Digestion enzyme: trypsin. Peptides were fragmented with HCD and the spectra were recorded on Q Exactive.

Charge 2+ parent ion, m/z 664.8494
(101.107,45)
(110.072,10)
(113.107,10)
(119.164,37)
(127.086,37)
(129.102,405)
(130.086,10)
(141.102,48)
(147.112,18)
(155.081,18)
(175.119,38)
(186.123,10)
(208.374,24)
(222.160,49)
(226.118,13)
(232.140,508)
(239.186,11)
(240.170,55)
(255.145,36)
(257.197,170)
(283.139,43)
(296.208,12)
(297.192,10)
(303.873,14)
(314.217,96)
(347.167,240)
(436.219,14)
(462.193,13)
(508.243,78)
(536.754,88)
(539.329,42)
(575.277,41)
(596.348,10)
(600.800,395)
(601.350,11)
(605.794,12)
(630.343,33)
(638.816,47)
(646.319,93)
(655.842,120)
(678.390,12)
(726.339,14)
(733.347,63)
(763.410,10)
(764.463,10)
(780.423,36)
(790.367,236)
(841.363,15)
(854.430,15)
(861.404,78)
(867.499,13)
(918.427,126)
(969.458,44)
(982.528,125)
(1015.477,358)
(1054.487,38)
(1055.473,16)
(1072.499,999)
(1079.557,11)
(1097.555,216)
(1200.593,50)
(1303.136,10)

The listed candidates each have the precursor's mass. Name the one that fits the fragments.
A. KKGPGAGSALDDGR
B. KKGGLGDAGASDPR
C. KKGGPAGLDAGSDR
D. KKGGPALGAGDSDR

Selected: A, KKGPGAGSALDDGR.

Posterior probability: 99%
Peak identities:
101.107  a1
127.086  internal GP-CO
155.081  internal GP
175.119  y1
186.123  internal KG
226.118  internal PGA
232.140  y2
239.186  b2-H2O
240.170  b2-NH3
257.197  b2
283.139  internal GPGA
296.208  b3-H2O
297.192  b3-NH3
314.217  b3
347.167  y3
462.193  y4
508.243  y11 2+
536.754  y12 2+
539.329  b6
575.277  y5
596.348  b7
600.800  y13 2+
646.319  y6
655.842  parent-H2O 2+
733.347  y7
790.367  y8
861.404  y9
867.499  b10
918.427  y10
982.528  b11
1015.477  y11
1054.487  y12-H2O
1055.473  y12-NH3
1072.499  y12
1097.555  b12
1200.593  y13